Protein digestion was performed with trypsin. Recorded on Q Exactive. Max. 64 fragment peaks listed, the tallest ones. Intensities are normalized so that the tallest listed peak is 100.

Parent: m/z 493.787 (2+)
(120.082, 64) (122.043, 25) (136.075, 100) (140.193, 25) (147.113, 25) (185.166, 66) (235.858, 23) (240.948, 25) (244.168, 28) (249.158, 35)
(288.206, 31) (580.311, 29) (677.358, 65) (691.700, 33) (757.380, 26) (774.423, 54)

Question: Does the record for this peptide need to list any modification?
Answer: None.

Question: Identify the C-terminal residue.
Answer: Arginine (R)

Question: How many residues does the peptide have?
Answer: Number of residues: 8.

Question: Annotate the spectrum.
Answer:
136.075	immonium Y
185.166	a2
288.206	y2
580.311	y4
677.358	y5
757.380	y6-NH3
774.423	y6

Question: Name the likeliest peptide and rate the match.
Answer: VLPPYEIR
Estimated confidence: high

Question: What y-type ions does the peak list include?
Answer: y2, y4, y5 and y6.

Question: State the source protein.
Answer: p-hydroxybenzoic acid--AMP ligase FadD22 (fadD22, P9WQ61), residues 318 to 325.

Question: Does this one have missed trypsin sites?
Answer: No site was missed.

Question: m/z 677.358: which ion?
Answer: m/z 677.358 is assigned as y5, that is, the last 5 residues (PYEIR), charge 1+.